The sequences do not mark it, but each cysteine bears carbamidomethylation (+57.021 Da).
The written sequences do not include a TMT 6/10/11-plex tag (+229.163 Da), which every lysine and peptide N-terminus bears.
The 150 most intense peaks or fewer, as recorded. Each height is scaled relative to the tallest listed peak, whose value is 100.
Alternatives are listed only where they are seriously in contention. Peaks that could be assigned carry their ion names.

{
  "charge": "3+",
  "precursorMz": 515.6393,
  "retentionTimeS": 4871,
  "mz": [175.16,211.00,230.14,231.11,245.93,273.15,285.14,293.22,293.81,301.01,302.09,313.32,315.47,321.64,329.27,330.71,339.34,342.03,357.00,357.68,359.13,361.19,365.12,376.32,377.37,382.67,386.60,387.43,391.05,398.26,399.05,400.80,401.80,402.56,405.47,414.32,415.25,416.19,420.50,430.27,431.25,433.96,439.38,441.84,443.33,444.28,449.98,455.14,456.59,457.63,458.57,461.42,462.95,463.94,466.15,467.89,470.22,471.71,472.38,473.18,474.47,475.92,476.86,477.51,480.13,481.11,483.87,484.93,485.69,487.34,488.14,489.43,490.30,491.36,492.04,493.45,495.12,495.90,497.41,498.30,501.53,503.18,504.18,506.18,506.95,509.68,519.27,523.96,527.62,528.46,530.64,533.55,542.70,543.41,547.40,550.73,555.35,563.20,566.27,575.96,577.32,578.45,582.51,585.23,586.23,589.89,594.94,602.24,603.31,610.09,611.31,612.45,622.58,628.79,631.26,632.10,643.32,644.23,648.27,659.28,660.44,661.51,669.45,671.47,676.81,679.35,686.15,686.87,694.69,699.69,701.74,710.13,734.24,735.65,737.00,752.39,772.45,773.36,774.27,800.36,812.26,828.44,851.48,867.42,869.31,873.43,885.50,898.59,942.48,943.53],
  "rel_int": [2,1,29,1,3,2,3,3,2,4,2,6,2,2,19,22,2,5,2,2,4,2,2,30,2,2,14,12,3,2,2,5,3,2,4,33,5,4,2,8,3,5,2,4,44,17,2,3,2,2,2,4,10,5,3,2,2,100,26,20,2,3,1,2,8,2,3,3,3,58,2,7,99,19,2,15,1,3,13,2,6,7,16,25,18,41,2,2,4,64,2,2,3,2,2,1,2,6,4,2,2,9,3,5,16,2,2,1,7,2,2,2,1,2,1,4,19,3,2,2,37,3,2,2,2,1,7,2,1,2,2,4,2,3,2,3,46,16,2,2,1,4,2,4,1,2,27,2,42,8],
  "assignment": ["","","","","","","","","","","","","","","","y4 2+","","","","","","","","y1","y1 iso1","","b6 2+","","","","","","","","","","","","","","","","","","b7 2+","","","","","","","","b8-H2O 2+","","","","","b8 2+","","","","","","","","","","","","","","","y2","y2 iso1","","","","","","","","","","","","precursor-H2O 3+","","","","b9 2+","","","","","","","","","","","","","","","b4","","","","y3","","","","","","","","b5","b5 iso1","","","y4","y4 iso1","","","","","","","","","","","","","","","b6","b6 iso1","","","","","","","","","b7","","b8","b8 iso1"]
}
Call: AGDLGEIGLNK - firm, 99%
Modifications: only the fixed ones | Theoretical neutral mass: 1543.8976 Da | Share of listed intensity explained: 52% | Bonds covered: 7 of 10 | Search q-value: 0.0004 | Protein's organism: Homo sapiens | Order taken from the database: A1-L4

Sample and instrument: The sample originates from Homo sapiens. Conditions of this sample: fraction: 5. Cleavage enzyme: trypsin. The mass spectrometer used was Orbitrap Fusion Lumos, with CID as the fragmentation method. The fragment scans are low resolution (about ±0.5 m/z).